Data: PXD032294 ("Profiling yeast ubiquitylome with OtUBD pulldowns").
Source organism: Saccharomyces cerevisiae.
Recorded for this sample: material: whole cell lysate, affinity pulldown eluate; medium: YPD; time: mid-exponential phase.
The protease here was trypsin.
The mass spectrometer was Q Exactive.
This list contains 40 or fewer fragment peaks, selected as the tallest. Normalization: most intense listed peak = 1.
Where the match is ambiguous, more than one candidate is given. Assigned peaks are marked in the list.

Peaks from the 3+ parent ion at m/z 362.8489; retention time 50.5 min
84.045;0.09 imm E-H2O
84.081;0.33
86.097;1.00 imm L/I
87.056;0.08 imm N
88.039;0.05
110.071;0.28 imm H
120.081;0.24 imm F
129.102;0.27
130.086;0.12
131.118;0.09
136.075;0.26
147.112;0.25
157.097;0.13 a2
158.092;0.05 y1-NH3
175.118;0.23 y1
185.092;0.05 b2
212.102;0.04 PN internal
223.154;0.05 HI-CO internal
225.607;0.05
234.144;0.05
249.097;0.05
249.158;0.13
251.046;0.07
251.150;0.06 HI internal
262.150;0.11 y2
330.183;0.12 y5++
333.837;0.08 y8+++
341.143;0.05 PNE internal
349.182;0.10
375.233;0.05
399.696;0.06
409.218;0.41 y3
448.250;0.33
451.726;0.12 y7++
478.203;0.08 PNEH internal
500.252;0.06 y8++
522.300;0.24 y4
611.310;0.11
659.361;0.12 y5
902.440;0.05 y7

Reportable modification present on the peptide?
None.

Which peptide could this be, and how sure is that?
SPNEHIFSR, confident, 99%